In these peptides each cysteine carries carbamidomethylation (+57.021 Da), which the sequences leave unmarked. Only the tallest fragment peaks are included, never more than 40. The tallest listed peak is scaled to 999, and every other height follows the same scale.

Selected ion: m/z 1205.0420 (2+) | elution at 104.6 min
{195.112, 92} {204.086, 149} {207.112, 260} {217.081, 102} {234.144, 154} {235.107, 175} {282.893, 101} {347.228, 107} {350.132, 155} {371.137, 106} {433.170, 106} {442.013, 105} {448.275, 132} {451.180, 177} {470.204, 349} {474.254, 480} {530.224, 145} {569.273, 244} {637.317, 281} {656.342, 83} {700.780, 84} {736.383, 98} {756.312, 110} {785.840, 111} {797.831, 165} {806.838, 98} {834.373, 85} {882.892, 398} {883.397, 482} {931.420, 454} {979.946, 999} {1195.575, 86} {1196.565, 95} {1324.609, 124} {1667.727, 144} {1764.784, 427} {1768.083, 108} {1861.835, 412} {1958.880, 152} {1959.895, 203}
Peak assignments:
mz,ion
979.946,y(17)^2+
883.397,y(15)^2+ iso1
931.420,y(16)^2+
1764.784,y(15)
1861.835,y(16)
882.892,y(15)^2+
207.112,a(2)
1959.895,y(17) iso1
451.180,b(4)
235.107,b(2)
350.132,b(3)
234.144,y(2)
1958.880,y(17)
530.224,b(5)-H2O
1667.727,y(14)
448.275,y(4)
1324.609,y(11)
785.840,y(13)^2+
347.228,y(3)
433.170,b(4)-H2O
217.081,internal DT
195.112,internal PP
1195.575,y(10)
834.373,y(14)^2+
Best candidate: SFDTPPPPMDEGHDFYQTISK, 99%
Modified residues: none
Molecular formula: C108H153N25O36S
Theoretical neutral mass: 2408.0631 Da
Mass error: +2.6 ppm
Share of listed intensity explained: 68%
Bond coverage: 12 of 20
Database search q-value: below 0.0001
Protein match: Phosphoglycerate mutase (pgam1b, A0A671TEY4)
Location: 118-138
Order not shown by the fragments: S1-F2, M9-D10, G12-Q17, S20-K21

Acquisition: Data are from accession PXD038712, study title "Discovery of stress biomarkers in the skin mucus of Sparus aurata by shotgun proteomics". The material is from Sparus aurata. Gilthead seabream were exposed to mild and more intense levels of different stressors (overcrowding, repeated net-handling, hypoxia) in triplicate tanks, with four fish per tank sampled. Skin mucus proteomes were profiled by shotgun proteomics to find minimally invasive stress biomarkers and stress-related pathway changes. Peptides were produced with trypsin as the protease. Spectra from Q Exactive.